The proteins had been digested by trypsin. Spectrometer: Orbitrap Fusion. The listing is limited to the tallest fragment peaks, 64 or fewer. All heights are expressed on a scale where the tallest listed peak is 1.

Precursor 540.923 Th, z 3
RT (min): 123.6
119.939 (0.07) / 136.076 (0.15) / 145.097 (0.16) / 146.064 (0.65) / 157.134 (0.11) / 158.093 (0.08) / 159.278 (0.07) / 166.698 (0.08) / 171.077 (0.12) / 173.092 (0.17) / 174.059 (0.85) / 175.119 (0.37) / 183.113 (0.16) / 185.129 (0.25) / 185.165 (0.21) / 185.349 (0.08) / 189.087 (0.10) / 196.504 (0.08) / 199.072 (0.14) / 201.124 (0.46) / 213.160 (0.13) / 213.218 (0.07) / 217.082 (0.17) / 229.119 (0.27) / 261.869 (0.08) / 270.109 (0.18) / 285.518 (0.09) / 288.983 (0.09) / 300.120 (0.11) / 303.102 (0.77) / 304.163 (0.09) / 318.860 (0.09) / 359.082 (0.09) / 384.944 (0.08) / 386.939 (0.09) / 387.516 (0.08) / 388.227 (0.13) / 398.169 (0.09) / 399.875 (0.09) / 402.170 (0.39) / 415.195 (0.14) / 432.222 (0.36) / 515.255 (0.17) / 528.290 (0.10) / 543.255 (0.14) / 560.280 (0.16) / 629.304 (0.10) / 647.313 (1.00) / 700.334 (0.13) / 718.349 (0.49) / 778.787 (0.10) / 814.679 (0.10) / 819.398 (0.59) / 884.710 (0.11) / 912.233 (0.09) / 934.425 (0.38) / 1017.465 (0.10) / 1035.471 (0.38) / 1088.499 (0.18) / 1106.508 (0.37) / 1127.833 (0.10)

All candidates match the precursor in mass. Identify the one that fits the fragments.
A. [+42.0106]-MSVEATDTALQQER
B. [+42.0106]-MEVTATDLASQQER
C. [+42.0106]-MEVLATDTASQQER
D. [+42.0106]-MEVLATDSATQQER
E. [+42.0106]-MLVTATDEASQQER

Answer: C

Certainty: almost certain
Annotation: 145.097 -> internal-AT-CO; 146.064 -> a1; 157.134 -> internal-LA-CO; 158.093 -> y1-NH3; 173.092 -> internal-AT; 174.059 -> b1; 175.119 -> y1; 185.129 -> internal-LA; 185.165 -> internal-VL-CO; 189.087 -> internal-TD-CO; 199.072 -> internal-TD-H2O; 201.124 -> internal-EV-CO; 213.160 -> internal-VL; 217.082 -> internal-TD; 229.119 -> internal-EV; 303.102 -> b2; 304.163 -> y2; 402.170 -> b3; 415.195 -> y3-NH3; 432.222 -> y3; 515.255 -> b4; 543.255 -> y4-NH3; 560.280 -> y4; 629.304 -> y5-H2O; 647.313 -> y5; 700.334 -> y6-H2O; 718.349 -> y6; 819.398 -> y7; 934.425 -> y8; 1017.465 -> y9-H2O; 1035.471 -> y9; 1088.499 -> y10-H2O; 1106.508 -> y10